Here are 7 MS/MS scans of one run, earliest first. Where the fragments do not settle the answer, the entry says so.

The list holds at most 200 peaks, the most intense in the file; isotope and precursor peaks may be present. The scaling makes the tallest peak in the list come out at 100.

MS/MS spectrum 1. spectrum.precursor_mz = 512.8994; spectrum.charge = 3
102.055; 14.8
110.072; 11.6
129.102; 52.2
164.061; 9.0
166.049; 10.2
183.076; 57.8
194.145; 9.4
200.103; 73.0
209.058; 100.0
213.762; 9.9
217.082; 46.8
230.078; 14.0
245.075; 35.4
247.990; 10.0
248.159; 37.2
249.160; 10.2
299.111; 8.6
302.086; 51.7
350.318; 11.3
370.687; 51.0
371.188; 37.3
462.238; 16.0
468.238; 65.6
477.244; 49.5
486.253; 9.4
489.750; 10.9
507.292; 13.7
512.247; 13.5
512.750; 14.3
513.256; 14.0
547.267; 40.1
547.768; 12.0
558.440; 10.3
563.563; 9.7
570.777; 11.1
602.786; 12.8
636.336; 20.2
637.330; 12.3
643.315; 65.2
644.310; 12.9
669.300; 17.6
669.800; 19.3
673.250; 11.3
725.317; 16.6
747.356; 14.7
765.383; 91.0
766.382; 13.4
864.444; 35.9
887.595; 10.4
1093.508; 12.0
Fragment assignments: 248.16 y2, 507.29 y4, 636.34 y5, 765.38 y6, 864.44 y7, 489.75 y8^2, 1093.51 y9, 547.27 y9^2, 669.30 y11^2, 200.10 b2, 673.25 b6, 129.10 y1-H2O, 747.36 y6-H2O, 602.79 y10-H2O^2, 183.08 b2-NH3, 102.06 imm E, 249.16 y2+i, 547.77 y9^2+i, 669.80 y11^2+i, 766.38 y6+i
Proposed peptide: AQDEN[+0.9840]NVEEMKTK, 65% or AQDENN[+0.9840]VEEMKTK, 35%
The doubt is over which residue is modified.
Protein: Chaperone protein DnaK (dnaK, A0A3Q8CM07)

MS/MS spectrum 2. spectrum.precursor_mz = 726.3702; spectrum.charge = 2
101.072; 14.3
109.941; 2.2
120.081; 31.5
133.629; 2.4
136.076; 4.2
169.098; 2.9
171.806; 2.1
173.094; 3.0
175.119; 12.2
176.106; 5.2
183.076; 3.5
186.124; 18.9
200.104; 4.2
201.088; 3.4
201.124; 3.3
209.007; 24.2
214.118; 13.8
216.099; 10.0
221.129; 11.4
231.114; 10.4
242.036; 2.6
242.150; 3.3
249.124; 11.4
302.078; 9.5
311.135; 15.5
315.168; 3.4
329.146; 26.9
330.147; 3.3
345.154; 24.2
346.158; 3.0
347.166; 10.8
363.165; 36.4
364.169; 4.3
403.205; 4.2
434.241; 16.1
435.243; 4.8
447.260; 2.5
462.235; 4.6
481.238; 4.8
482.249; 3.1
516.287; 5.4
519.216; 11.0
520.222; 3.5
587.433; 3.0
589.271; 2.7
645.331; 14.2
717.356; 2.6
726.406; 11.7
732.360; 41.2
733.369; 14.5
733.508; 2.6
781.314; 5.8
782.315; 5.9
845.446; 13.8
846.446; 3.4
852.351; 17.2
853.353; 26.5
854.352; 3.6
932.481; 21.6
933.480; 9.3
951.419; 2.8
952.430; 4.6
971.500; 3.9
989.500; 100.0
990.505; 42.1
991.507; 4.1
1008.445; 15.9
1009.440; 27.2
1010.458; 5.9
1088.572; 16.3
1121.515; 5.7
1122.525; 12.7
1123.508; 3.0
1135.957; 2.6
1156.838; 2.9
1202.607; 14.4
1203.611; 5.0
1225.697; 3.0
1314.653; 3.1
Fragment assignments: 175.12 y1, 403.21 y3, 516.29 y4, 645.33 y5, 732.36 y6, 845.45 y7, 932.48 y8, 989.50 y9, 1088.57 y10, 1202.61 y11, 249.12 b2, 363.17 b3, 462.24 b4, 971.50 y9-H2O, 231.11 b2-H2O, 345.15 b3-H2O, 221.13 a2, 434.24 a4, 717.36 precursor-NH3^2, 186.12 int NV-CO, 201.12 int SI, 214.12 int NV, 216.10 int TN, 315.17 int TNV, 120.08 imm F, 346.16 b3-H2O+i, 364.17 b3+i, 435.24 a4+i, 733.37 y6+i, 846.45 y7+i, 933.48 y8+i, 990.51 y9+i, 991.51 y9+2i, 1203.61 y11+i
Proposed peptide: FTNVGSISELNNR with an M+1 precursor, 99%
Elemental formula: C61H99N19O22
Intensity explained: 61%
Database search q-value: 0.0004
Protein: Transcriptional regulator (BSQ49_10155, A0A3Q8CMK5)

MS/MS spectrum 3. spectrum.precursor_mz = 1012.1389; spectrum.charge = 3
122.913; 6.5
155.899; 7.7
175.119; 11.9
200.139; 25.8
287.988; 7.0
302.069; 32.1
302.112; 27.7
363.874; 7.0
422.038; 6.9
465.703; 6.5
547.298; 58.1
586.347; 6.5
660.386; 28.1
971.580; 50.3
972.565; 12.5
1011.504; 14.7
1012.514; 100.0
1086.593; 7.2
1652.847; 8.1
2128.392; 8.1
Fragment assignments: 175.12 y1, 547.30 y4, 660.39 y5, 1086.59 y9
Proposed peptide: NTC[+57.0215]HIIM[+15.9949]DENNNSTSLSDPTILPQFR with an M+1 precursor, 50%

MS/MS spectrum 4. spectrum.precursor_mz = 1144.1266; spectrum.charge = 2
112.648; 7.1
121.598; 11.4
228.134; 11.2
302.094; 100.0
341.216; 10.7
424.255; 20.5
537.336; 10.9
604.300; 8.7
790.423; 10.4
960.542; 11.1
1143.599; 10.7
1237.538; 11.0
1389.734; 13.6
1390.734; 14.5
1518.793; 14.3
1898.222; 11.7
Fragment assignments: 1389.73 y12, 1518.79 y13, 228.13 b2, 341.22 b3, 960.54 y8-H2O, 424.26 b4-H2O, 537.34 b5-H2O, 1390.73 b13-NH3
Proposed peptide: NILTINVEPEGQVYLQTNIK with an M+1 precursor, 60%

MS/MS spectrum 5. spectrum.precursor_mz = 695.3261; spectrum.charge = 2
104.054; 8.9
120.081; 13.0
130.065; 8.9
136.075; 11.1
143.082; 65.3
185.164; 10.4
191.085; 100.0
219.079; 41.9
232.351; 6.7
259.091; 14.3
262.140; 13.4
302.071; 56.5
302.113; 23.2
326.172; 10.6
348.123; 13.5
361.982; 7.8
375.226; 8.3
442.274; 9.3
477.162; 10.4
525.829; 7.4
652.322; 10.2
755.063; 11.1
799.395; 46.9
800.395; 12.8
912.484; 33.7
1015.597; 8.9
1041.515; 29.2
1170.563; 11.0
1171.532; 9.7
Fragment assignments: 262.14 y2, 375.23 y3, 652.32 y5, 799.40 y6, 912.48 y7, 1041.52 y8, 1170.56 y9, 219.08 b2, 348.12 b3, 477.16 b4, 191.09 a2, 259.09 int EE, 104.05 imm M, 120.08 imm F, 136.08 imm Y, 800.40 y6+i
Proposed peptide: SMEEIFNYIDK with an M+1 precursor, 99%
Elemental formula: C62H93N13O21S
Intensity explained: 62%
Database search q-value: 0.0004
Protein: DNA ligase (ligA, A0A3S6QMN4)

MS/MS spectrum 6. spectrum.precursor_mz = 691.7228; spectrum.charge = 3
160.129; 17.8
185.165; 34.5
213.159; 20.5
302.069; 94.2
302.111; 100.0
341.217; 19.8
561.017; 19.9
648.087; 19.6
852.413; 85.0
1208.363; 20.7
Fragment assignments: 852.41 y8, 213.16 b2, 341.22 b4, 185.17 a2
Proposed peptide: IVAGVGVPQLTAIYDAASVAR with an M+2 precursor, 60%

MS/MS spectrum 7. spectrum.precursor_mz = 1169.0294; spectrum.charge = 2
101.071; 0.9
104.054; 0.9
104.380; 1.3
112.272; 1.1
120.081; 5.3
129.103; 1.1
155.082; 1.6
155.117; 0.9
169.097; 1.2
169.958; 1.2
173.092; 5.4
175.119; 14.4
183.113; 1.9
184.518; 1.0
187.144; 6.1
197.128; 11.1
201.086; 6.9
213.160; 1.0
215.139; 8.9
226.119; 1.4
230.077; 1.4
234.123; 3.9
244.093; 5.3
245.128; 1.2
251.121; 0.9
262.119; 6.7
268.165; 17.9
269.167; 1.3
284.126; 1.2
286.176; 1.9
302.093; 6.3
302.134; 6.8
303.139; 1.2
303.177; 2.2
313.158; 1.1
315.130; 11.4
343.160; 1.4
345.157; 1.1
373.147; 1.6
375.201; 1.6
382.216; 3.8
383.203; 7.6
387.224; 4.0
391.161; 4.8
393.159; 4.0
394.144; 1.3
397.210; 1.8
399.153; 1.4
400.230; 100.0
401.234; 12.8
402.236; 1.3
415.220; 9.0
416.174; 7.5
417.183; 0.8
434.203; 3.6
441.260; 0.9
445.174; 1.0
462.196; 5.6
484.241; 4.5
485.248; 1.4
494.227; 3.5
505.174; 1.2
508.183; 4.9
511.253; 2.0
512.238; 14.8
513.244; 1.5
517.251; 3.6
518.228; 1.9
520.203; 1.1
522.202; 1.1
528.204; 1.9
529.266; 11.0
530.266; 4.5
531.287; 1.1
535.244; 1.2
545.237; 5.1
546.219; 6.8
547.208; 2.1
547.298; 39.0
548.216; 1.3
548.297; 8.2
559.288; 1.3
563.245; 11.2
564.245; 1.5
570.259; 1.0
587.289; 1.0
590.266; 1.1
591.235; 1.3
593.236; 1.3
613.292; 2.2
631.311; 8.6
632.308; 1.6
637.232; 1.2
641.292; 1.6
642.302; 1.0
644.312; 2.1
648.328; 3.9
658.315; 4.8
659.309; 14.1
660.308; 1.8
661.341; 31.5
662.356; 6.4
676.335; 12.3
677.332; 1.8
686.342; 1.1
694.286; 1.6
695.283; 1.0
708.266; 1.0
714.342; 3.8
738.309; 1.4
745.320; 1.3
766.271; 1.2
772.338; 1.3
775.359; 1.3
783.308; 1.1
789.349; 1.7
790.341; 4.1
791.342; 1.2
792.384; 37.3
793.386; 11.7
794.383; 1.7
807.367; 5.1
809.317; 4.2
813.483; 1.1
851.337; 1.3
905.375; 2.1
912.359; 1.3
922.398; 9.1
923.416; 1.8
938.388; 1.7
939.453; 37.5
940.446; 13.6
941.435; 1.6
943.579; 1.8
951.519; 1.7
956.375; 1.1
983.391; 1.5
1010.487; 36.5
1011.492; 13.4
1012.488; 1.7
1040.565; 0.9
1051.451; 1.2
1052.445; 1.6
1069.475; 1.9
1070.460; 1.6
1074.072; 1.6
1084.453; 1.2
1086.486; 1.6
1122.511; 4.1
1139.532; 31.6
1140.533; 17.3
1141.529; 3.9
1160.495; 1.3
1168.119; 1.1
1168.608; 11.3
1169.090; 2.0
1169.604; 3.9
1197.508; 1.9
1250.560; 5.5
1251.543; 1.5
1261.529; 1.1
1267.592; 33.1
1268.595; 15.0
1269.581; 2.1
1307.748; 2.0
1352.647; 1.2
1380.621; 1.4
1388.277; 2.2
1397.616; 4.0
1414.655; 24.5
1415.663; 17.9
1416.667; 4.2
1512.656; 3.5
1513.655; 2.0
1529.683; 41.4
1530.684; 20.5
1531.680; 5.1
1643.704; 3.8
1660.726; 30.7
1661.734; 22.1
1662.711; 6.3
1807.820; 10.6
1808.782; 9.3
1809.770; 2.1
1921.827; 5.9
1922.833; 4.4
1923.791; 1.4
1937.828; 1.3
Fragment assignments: 175.12 y1, 303.18 y2, 400.23 y3, 547.30 y4, 661.34 y5, 792.38 y6, 939.45 y7, 1010.49 y8, 1139.53 y9, 1267.59 y10, 1414.66 y11, 1529.68 y12, 1660.73 y13, 1921.83 y15, 215.14 b2, 286.18 b3, 415.22 b4, 529.27 b5, 676.34 b6, 807.37 b7, 922.40 b8, 1069.48 b9, 1397.62 b12, 383.20 y3-NH3, 644.31 y5-NH3, 775.36 y6-NH3, 1122.51 y9-NH3, 1250.56 y10-NH3, 1512.66 y12-NH3, 1643.70 y13-NH3, 197.13 b2-H2O, 268.17 b3-H2O, 397.21 b4-H2O, 511.25 b5-H2O, 512.24 b5-NH3, 658.32 b6-H2O, 659.31 b6-NH3, 790.34 b7-NH3, 905.38 b8-NH3, 1051.45 b9-H2O, 1052.45 b9-NH3, 187.14 a2, 387.22 a4, 155.08 int TA-H2O, 173.09 int TA, 201.09 int AE, 226.12 int PQ, 234.12 int NF-CO, 244.09 int EN, 245.13 int FP, 262.12 int NF, 284.13 int TAE-H2O, 302.13 int TAE, 315.13 int AEN, 391.16 int ENF, 393.16 int NFM, 394.14 int FMD, 462.20 int AENF, 508.18 int NFMD, 520.20 int DFQE, 522.20 int ENFM, 101.07 imm Q, 104.05 imm M, 120.08 imm F, 269.17 b3-H2O+i, 303.14 int TAE+i, 401.23 y3+i, 402.24 y3+2i, 513.24 b5-NH3+i, 530.27 b5+i, 548.30 y4+i, 660.31 b6-NH3+i, 791.34 b7-NH3+i, 793.39 y6+i, 794.38 y6+2i, 1011.49 y8+i, 1012.49 y8+2i, 1140.53 y9+i, 1141.53 y9+2i, 1268.60 y10+i, 1415.66 y11+i, 1416.67 y11+2i, 1513.66 y12-NH3+i, 1530.68 y12+i, 1531.68 y12+2i, 1661.73 y13+i, 1922.83 y15+i
Proposed peptide: ITAENFMDFQEAFMNFPQR with an M+1 precursor, 99%
Elemental formula: C105H150N26O31S2
Intensity explained: 78%
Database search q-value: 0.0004
Protein: Uncharacterized protein (BSQ49_08755, A0A3S6QVE8)

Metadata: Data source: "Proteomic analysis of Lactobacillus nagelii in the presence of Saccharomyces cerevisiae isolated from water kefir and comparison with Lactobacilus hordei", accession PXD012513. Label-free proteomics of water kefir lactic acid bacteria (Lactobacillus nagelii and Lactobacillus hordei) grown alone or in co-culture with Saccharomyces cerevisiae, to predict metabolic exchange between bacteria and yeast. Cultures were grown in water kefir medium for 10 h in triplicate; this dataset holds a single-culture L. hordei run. Experimental condition: organism: Liquorilactobacillus hordei; strain: TMW 1.1822; material: whole culture cells; treatment: none (single culture); time: 10 hour; medium: water kefir medium. The digestion used trypsin. Precursors were fragmented using HCD; instrument: Q Exactive HF.